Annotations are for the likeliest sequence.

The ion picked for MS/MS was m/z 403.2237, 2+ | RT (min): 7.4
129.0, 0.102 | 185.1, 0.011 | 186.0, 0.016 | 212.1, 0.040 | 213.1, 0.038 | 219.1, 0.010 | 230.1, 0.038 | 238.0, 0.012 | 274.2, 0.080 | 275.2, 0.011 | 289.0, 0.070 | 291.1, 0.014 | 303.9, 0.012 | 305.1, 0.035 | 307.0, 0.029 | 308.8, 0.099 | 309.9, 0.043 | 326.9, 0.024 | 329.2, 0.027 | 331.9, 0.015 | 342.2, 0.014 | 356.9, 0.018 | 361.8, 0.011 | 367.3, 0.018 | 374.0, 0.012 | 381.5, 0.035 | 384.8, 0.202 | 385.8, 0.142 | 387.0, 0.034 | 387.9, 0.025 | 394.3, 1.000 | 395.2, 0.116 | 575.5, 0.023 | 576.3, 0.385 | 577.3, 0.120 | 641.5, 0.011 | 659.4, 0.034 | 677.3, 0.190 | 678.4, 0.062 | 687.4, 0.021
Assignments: 291.1: y3 +SGK | 576.3: y6 +PTS | 677.3: y7 +T | 230.1: b2 +KT | 129.0: y1-18 | 274.2: y3-17 | 212.1: b2-18 | 394.3: p-18^2 | 577.3: y6 13C | 678.4: y7 13C
Putative IDs:
* KTPTSSGK - very high
Molecular formula: C33H60N10O13; Bond coverage: 3 of 7; Precursor neutral mass: 804.433 Da; Order taken from the database: P3-S5, S6-K8

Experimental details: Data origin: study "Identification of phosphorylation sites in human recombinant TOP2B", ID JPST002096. Taxon: Homo sapiens. Conditions of this sample: strain: HEK293 (protein source); material: recombinant deubiquitinated TOP2B protein, gel band; treatment: none (ERK storage buffer); method: nano C18 LC-MS/MS, LTQ-Orbitrap Velos Pro, CID top-10. Protein cleavage by trypsin. Fragmentation: CID. Fragments were measured at unit resolution, so match them within 0.5 m/z.